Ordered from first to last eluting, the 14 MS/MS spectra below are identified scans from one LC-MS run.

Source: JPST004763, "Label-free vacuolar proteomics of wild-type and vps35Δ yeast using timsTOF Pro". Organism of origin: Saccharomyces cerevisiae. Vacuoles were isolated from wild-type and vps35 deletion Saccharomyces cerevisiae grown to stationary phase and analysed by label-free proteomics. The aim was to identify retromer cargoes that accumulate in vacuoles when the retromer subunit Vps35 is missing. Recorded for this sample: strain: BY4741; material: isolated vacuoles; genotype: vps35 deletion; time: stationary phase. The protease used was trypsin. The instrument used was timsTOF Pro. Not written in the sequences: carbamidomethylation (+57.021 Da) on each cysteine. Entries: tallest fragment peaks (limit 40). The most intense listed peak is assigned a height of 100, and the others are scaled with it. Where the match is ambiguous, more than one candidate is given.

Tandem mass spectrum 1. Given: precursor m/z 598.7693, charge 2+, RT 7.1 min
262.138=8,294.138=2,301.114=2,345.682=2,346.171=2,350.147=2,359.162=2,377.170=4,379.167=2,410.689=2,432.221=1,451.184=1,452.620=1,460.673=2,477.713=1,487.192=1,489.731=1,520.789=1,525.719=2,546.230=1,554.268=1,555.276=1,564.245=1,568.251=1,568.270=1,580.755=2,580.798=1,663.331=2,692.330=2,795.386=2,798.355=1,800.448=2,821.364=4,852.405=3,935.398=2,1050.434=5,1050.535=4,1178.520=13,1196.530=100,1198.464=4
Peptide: RSYFHEDDK 0.90
Modified residues: none
Share of listed intensity explained: 66%
What each peak is:
262.138=8 y2,294.138=2 unassigned,301.114=2 unassigned,345.682=2 unassigned,346.171=2 b5++,350.147=2 unassigned,359.162=2 y3-H2O,377.170=4 y3,379.167=2 unassigned,410.689=2 b6++,432.221=1 unassigned,451.184=1 unassigned,452.620=1 unassigned,460.673=2 unassigned,477.713=1 unassigned,487.192=1 unassigned,489.731=1 unassigned,520.789=1 unassigned,525.719=2 b8++,546.230=1 unassigned,554.268=1 b4,555.276=1 unassigned,564.245=1 unassigned,568.251=1 unassigned,568.270=1 unassigned,580.755=2 unassigned,580.798=1 unassigned,663.331=2 unassigned,692.330=2 unassigned,795.386=2 unassigned,798.355=1 unassigned,800.448=2 unassigned,821.364=4 unassigned,852.405=3 unassigned,935.398=2 b7,1050.434=5 b8,1050.535=4 unassigned,1178.520=13 unassigned,1196.530=100 precursor,1198.464=4 unassigned

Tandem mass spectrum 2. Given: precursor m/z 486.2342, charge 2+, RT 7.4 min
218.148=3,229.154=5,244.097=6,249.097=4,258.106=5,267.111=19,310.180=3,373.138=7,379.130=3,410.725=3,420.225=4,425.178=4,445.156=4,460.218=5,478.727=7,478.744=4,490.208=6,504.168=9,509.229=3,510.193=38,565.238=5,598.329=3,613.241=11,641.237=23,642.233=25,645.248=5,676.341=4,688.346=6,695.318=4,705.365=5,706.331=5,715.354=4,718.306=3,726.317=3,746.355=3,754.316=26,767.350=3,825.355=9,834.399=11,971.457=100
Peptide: HEQDMLAK 0.99
Modified residues: none
Share of listed intensity explained: 66%
What each peak is:
218.148=3 y2,229.154=5 unassigned,244.097=6 unassigned,249.097=4 b2-H2O,258.106=5 unassigned,267.111=19 b2,310.180=3 unassigned,373.138=7 internal-EQD,379.130=3 unassigned,410.725=3 unassigned,420.225=4 unassigned,425.178=4 unassigned,445.156=4 unassigned,460.218=5 unassigned,478.727=7 unassigned,478.744=4 unassigned,490.208=6 unassigned,504.168=9 unassigned,509.229=3 unassigned,510.193=38 b4,565.238=5 unassigned,598.329=3 unassigned,613.241=11 a5,641.237=23 b5,642.233=25 unassigned,645.248=5 unassigned,676.341=4 unassigned,688.346=6 y6-NH3,695.318=4 unassigned,705.365=5 y6,706.331=5 unassigned,715.354=4 unassigned,718.306=3 unassigned,726.317=3 a6,746.355=3 unassigned,754.316=26 b6,767.350=3 unassigned,825.355=9 b7,834.399=11 y7,971.457=100 precursor

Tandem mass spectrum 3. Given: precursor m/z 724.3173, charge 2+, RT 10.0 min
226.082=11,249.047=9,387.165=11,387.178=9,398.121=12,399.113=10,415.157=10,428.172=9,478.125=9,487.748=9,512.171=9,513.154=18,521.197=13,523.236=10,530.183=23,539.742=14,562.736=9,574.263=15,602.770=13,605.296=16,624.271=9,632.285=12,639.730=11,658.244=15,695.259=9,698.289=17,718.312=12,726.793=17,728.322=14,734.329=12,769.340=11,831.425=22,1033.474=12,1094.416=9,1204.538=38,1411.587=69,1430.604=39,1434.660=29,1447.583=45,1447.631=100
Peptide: DQGNDSLNDDLNK 0.90
Modified residues: none
Share of listed intensity explained: 37%
What each peak is:
226.082=11 b2-H2O,249.047=9 unassigned,387.165=11 unassigned,387.178=9 unassigned,398.121=12 unassigned,399.113=10 unassigned,415.157=10 b4,428.172=9 unassigned,478.125=9 unassigned,487.748=9 unassigned,512.171=9 b5-H2O,513.154=18 b5-NH3,521.197=13 unassigned,523.236=10 unassigned,530.183=23 b5,539.742=14 unassigned,562.736=9 unassigned,574.263=15 y10++,602.770=13 y11++,605.296=16 unassigned,624.271=9 unassigned,632.285=12 unassigned,639.730=11 unassigned,658.244=15 unassigned,695.259=9 unassigned,698.289=17 unassigned,718.312=12 unassigned,726.793=17 unassigned,728.322=14 unassigned,734.329=12 unassigned,769.340=11 unassigned,831.425=22 y7,1033.474=12 y9,1094.416=9 unassigned,1204.538=38 y11,1411.587=69 unassigned,1430.604=39 unassigned,1434.660=29 unassigned,1447.583=45 unassigned,1447.631=100 precursor

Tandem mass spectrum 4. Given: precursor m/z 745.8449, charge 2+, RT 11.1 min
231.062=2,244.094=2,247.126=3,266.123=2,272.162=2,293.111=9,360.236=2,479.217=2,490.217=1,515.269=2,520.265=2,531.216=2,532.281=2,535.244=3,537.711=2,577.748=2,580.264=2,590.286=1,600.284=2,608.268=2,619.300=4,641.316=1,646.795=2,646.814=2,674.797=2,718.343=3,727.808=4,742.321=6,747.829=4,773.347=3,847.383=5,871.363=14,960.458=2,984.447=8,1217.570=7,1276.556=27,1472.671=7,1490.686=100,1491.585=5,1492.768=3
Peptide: SWEQLEQDDGRK 0.90
Modified residues: none
Share of listed intensity explained: 50%
What each peak is:
231.062=2 unassigned,244.094=2 unassigned,247.126=3 unassigned,266.123=2 unassigned,272.162=2 unassigned,293.111=9 unassigned,360.236=2 y3,479.217=2 unassigned,490.217=1 unassigned,515.269=2 unassigned,520.265=2 unassigned,531.216=2 b4,532.281=2 unassigned,535.244=3 unassigned,537.711=2 unassigned,577.748=2 unassigned,580.264=2 unassigned,590.286=1 y5,600.284=2 y10-H2O++,608.268=2 unassigned,619.300=4 unassigned,641.316=1 unassigned,646.795=2 unassigned,646.814=2 unassigned,674.797=2 unassigned,718.343=3 y6,727.808=4 unassigned,742.321=6 unassigned,747.829=4 unassigned,773.347=3 b6,847.383=5 y7,871.363=14 unassigned,960.458=2 y8,984.447=8 unassigned,1217.570=7 y10,1276.556=27 unassigned,1472.671=7 unassigned,1490.686=100 precursor,1491.585=5 unassigned,1492.768=3 unassigned

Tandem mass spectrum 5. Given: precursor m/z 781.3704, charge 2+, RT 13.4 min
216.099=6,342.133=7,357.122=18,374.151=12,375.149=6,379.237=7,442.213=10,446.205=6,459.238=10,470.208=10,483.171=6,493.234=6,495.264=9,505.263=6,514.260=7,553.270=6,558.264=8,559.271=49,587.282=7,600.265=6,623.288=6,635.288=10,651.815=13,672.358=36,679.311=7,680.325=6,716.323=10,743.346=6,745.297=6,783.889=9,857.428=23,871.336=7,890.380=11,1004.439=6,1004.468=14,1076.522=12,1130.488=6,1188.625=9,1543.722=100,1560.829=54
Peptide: QMNLAM(ox)GQLPEDAK 0.90
Modified residues: oxidation on M6
Share of listed intensity explained: 37%
What each peak is:
216.099=6 unassigned,342.133=7 unassigned,357.122=18 b3-NH3,374.151=12 b3,375.149=6 unassigned,379.237=7 unassigned,442.213=10 unassigned,446.205=6 internal-NLAM(ox),459.238=10 unassigned,470.208=10 b4-NH3,483.171=6 unassigned,493.234=6 unassigned,495.264=9 unassigned,505.263=6 unassigned,514.260=7 unassigned,553.270=6 unassigned,558.264=8 b5,559.271=49 y5,587.282=7 unassigned,600.265=6 unassigned,623.288=6 unassigned,635.288=10 unassigned,651.815=13 y12++,672.358=36 y6,679.311=7 unassigned,680.325=6 unassigned,716.323=10 unassigned,743.346=6 unassigned,745.297=6 b7-NH3,783.889=9 unassigned,857.428=23 y8,871.336=7 unassigned,890.380=11 b8,1004.439=6 unassigned,1004.468=14 y9,1076.522=12 unassigned,1130.488=6 unassigned,1188.625=9 unassigned,1543.722=100 unassigned,1560.829=54 unassigned

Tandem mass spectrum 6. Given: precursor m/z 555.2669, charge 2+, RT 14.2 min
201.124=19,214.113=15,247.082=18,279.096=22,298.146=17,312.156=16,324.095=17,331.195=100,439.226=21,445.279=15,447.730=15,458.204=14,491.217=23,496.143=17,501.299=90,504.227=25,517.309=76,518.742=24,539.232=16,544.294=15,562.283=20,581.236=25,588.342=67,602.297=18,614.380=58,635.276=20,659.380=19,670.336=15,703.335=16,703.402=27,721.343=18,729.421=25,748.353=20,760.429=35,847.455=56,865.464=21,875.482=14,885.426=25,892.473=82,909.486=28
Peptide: GCYDIGLPSK 0.99
Modified residues: only the fixed ones
Share of listed intensity explained: 31%
What each peak is:
201.124=19 unassigned,214.113=15 unassigned,247.082=18 unassigned,279.096=22 unassigned,298.146=17 unassigned,312.156=16 unassigned,324.095=17 unassigned,331.195=100 y3,439.226=21 unassigned,445.279=15 unassigned,447.730=15 unassigned,458.204=14 unassigned,491.217=23 unassigned,496.143=17 b4,501.299=90 y5,504.227=25 unassigned,517.309=76 unassigned,518.742=24 unassigned,539.232=16 unassigned,544.294=15 unassigned,562.283=20 unassigned,581.236=25 unassigned,588.342=67 unassigned,602.297=18 unassigned,614.380=58 y6,635.276=20 unassigned,659.380=19 unassigned,670.336=15 unassigned,703.335=16 unassigned,703.402=27 unassigned,721.343=18 unassigned,729.421=25 y7,748.353=20 unassigned,760.429=35 unassigned,847.455=56 unassigned,865.464=21 unassigned,875.482=14 unassigned,885.426=25 unassigned,892.473=82 y8,909.486=28 unassigned

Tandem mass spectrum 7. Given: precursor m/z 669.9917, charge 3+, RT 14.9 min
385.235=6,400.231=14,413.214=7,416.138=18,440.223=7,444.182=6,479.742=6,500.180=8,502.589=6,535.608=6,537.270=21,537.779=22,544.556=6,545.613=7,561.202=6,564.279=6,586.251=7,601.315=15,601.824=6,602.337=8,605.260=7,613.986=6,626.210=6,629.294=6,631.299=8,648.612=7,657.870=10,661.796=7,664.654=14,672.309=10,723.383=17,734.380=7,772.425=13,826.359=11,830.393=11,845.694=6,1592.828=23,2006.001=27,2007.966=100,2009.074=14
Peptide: DGNEFMLKPPHGDGLPQR 0.90
Modified residues: none
Share of listed intensity explained: 47%
What each peak is:
385.235=6 unassigned,400.231=14 y3,413.214=7 unassigned,416.138=18 b4,440.223=7 y8++,444.182=6 unassigned,479.742=6 y9-H2O++,500.180=8 unassigned,502.589=6 unassigned,535.608=6 unassigned,537.270=21 y10++,537.779=22 unassigned,544.556=6 unassigned,545.613=7 unassigned,561.202=6 unassigned,564.279=6 unassigned,586.251=7 unassigned,601.315=15 y11++,601.824=6 unassigned,602.337=8 unassigned,605.260=7 unassigned,613.986=6 unassigned,626.210=6 unassigned,629.294=6 unassigned,631.299=8 unassigned,648.612=7 unassigned,657.870=10 y12++,661.796=7 unassigned,664.654=14 unassigned,672.309=10 unassigned,723.383=17 y13++,734.380=7 unassigned,772.425=13 unassigned,826.359=11 unassigned,830.393=11 unassigned,845.694=6 unassigned,1592.828=23 y14,2006.001=27 unassigned,2007.966=100 precursor,2009.074=14 unassigned

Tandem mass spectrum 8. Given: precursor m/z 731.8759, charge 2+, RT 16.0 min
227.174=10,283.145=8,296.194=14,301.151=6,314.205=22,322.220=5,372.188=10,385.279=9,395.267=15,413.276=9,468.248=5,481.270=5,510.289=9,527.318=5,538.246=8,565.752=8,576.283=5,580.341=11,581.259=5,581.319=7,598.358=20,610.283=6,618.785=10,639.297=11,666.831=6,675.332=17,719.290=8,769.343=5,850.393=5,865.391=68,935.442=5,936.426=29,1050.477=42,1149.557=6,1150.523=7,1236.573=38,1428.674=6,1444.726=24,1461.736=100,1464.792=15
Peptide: ILSVNAPETEFDK 0.99
Modified residues: none
Share of listed intensity explained: 66%
What each peak is:
227.174=10 b2,283.145=8 unassigned,296.194=14 b3-H2O,301.151=6 internal-SVN,314.205=22 b3,322.220=5 unassigned,372.188=10 internal-SVNA,385.279=9 a4,395.267=15 b4-H2O,413.276=9 b4,468.248=5 unassigned,481.270=5 unassigned,510.289=9 b5-NH3,527.318=5 b5,538.246=8 y4,565.752=8 unassigned,576.283=5 unassigned,580.341=11 b6-H2O,581.259=5 unassigned,581.319=7 b6-NH3,598.358=20 b6,610.283=6 y11-NH3++,618.785=10 y11++,639.297=11 y5,666.831=6 y12-NH3++,675.332=17 y12++,719.290=8 internal-PETEFD,769.343=5 unassigned,850.393=5 unassigned,865.391=68 y7,935.442=5 unassigned,936.426=29 y8,1050.477=42 y9,1149.557=6 y10,1150.523=7 unassigned,1236.573=38 y11,1428.674=6 unassigned,1444.726=24 unassigned,1461.736=100 unassigned,1464.792=15 unassigned

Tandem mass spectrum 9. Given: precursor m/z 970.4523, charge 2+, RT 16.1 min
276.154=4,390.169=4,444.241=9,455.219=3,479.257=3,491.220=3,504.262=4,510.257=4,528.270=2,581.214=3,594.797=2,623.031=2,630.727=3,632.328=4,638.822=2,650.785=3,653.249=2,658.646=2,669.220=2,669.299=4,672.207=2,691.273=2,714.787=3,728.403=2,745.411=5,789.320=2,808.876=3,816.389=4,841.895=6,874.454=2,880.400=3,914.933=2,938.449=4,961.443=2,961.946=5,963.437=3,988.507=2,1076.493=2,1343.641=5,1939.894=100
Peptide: M(ox)LEEGNNVYEIQDLEK 0.90
Modified residues: oxidation on M1
Share of listed intensity explained: 61%
What each peak is:
276.154=4 y2,390.169=4 b3,444.241=9 unassigned,455.219=3 unassigned,479.257=3 unassigned,491.220=3 unassigned,504.262=4 y4,510.257=4 y8-H2O++,528.270=2 unassigned,581.214=3 unassigned,594.797=2 unassigned,623.031=2 unassigned,630.727=3 unassigned,632.328=4 y5,638.822=2 unassigned,650.785=3 unassigned,653.249=2 unassigned,658.646=2 unassigned,669.220=2 unassigned,669.299=4 unassigned,672.207=2 unassigned,691.273=2 unassigned,714.787=3 unassigned,728.403=2 unassigned,745.411=5 y6,789.320=2 unassigned,808.876=3 unassigned,816.389=4 unassigned,841.895=6 unassigned,874.454=2 y7,880.400=3 unassigned,914.933=2 unassigned,938.449=4 precursor-CH4SO++,961.443=2 precursor-H2O++,961.946=5 precursor-NH3++,963.437=3 unassigned,988.507=2 unassigned,1076.493=2 unassigned,1343.641=5 unassigned,1939.894=100 precursor

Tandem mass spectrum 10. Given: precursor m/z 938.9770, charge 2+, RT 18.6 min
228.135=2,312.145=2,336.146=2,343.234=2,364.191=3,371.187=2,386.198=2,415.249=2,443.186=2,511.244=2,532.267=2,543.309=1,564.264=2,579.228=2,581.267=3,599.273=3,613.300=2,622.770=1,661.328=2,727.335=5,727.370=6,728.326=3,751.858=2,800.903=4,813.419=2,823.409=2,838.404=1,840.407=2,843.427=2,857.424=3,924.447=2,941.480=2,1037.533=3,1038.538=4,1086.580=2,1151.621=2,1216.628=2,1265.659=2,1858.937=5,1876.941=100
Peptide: YISFTDLPVNPPRDDK 0.90
Modified residues: none
Share of listed intensity explained: 70%
What each peak is:
228.135=2 unassigned,312.145=2 unassigned,336.146=2 unassigned,343.234=2 unassigned,364.191=3 b3,371.187=2 unassigned,386.198=2 unassigned,415.249=2 unassigned,443.186=2 unassigned,511.244=2 unassigned,532.267=2 unassigned,543.309=1 unassigned,564.264=2 unassigned,579.228=2 unassigned,581.267=3 unassigned,599.273=3 unassigned,613.300=2 y5-NH3,622.770=1 unassigned,661.328=2 unassigned,727.335=5 b6,727.370=6 y6,728.326=3 unassigned,751.858=2 unassigned,800.903=4 y14++,813.419=2 unassigned,823.409=2 y7-H2O,838.404=1 unassigned,840.407=2 b7,843.427=2 unassigned,857.424=3 b15-NH3++,924.447=2 unassigned,941.480=2 unassigned,1037.533=3 y9,1038.538=4 y9 iso1,1086.580=2 unassigned,1151.621=2 unassigned,1216.628=2 unassigned,1265.659=2 y11,1858.937=5 unassigned,1876.941=100 precursor

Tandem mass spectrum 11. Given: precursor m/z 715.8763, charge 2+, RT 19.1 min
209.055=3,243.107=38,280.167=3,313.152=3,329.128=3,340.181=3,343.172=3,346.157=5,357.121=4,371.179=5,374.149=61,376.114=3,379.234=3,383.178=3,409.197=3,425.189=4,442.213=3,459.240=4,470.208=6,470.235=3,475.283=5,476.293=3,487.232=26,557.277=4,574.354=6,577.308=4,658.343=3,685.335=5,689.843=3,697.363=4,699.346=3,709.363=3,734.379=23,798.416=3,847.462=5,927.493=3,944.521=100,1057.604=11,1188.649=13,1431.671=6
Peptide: NQMLPICVSQLK 0.99
Modified residues: only the fixed ones
Share of listed intensity explained: 82%
What each peak is:
209.055=3 unassigned,243.107=38 b2,280.167=3 unassigned,313.152=3 unassigned,329.128=3 unassigned,340.181=3 unassigned,343.172=3 unassigned,346.157=5 a3,357.121=4 b3-NH3,371.179=5 unassigned,374.149=61 b3,376.114=3 unassigned,379.234=3 unassigned,383.178=3 unassigned,409.197=3 unassigned,425.189=4 unassigned,442.213=3 unassigned,459.240=4 a4,470.208=6 b4-NH3,470.235=3 unassigned,475.283=5 y4,476.293=3 unassigned,487.232=26 b4,557.277=4 internal-PICVS,574.354=6 y5,577.308=4 unassigned,658.343=3 unassigned,685.335=5 internal-PICVSQ,689.843=3 unassigned,697.363=4 b6,699.346=3 unassigned,709.363=3 unassigned,734.379=23 y6,798.416=3 unassigned,847.462=5 y7,927.493=3 y8-NH3,944.521=100 y8,1057.604=11 y9,1188.649=13 y10,1431.671=6 unassigned

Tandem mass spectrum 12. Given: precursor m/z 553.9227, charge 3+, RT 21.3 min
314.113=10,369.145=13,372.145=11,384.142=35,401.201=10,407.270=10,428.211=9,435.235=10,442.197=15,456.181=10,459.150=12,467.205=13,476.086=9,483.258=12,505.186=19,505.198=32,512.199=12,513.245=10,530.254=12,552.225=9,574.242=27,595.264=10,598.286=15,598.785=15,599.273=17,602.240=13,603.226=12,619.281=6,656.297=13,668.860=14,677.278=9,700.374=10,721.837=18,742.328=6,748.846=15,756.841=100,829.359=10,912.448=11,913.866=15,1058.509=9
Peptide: FAMDHFPDYELFK 0.90
Modified residues: none
Share of listed intensity explained: 31%
What each peak is:
314.113=10 unassigned,369.145=13 unassigned,372.145=11 unassigned,384.142=35 unassigned,401.201=10 unassigned,407.270=10 y3,428.211=9 unassigned,435.235=10 unassigned,442.197=15 unassigned,456.181=10 unassigned,459.150=12 unassigned,467.205=13 unassigned,476.086=9 unassigned,483.258=12 unassigned,505.186=19 unassigned,505.198=32 unassigned,512.199=12 unassigned,513.245=10 unassigned,530.254=12 unassigned,552.225=9 unassigned,574.242=27 a5,595.264=10 unassigned,598.286=15 y9++,598.785=15 y9++ iso1,599.273=17 unassigned,602.240=13 b5,603.226=12 unassigned,619.281=6 unassigned,656.297=13 unassigned,668.860=14 unassigned,677.278=9 unassigned,700.374=10 unassigned,721.837=18 unassigned,742.328=6 unassigned,748.846=15 unassigned,756.841=100 y12++,829.359=10 unassigned,912.448=11 unassigned,913.866=15 unassigned,1058.509=9 y8

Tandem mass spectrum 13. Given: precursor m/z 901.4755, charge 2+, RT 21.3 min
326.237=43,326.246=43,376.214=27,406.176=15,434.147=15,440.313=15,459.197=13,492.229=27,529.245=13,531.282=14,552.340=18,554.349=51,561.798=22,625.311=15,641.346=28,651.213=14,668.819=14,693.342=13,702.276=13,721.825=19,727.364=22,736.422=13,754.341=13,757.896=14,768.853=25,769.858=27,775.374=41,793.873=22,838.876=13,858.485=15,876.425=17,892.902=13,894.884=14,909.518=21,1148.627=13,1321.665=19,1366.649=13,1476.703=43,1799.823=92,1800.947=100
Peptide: ILVLDEATAAVDVETDK 0.90
Modified residues: none
Share of listed intensity explained: 20%
What each peak is:
326.237=43 unassigned,326.246=43 b3,376.214=27 unassigned,406.176=15 unassigned,434.147=15 unassigned,440.313=15 unassigned,459.197=13 unassigned,492.229=27 y4,529.245=13 unassigned,531.282=14 unassigned,552.340=18 unassigned,554.349=51 b5,561.798=22 unassigned,625.311=15 unassigned,641.346=28 unassigned,651.213=14 unassigned,668.819=14 unassigned,693.342=13 unassigned,702.276=13 unassigned,721.825=19 unassigned,727.364=22 unassigned,736.422=13 b7-H2O,754.341=13 unassigned,757.896=14 unassigned,768.853=25 unassigned,769.858=27 unassigned,775.374=41 unassigned,793.873=22 unassigned,838.876=13 unassigned,858.485=15 unassigned,876.425=17 y8,892.902=13 unassigned,894.884=14 unassigned,909.518=21 unassigned,1148.627=13 unassigned,1321.665=19 unassigned,1366.649=13 unassigned,1476.703=43 y14,1799.823=92 unassigned,1800.947=100 unassigned

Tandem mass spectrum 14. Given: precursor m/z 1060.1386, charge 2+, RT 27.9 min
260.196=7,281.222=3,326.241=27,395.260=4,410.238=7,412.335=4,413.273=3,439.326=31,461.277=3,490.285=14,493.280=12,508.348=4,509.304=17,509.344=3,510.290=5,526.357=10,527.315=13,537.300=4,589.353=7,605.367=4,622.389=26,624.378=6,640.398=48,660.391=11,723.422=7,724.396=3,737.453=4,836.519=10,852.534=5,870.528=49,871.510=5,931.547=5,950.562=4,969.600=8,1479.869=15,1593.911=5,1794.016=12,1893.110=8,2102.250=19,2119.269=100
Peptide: ILVISNPVNSLVPIAVETLK 0.99
Modified residues: none
Share of listed intensity explained: 77%
What each peak is:
260.196=7 y2,281.222=3 unassigned,326.241=27 b3,395.260=4 unassigned,410.238=7 unassigned,412.335=4 unassigned,413.273=3 internal-LVIS,439.326=31 b4,461.277=3 unassigned,490.285=14 y4,493.280=12 unassigned,508.348=4 b5-H2O,509.304=17 unassigned,509.344=3 unassigned,510.290=5 internal-PIAVE,526.357=10 b5,527.315=13 unassigned,537.300=4 unassigned,589.353=7 y5,605.367=4 unassigned,622.389=26 b6-H2O,624.378=6 unassigned,640.398=48 b6,660.391=11 y6,723.422=7 unassigned,724.396=3 unassigned,737.453=4 b7,836.519=10 b8,852.534=5 unassigned,870.528=49 y8,871.510=5 unassigned,931.547=5 unassigned,950.562=4 b9,969.600=8 y9,1479.869=15 y14,1593.911=5 y15,1794.016=12 y17,1893.110=8 y18,2102.250=19 unassigned,2119.269=100 precursor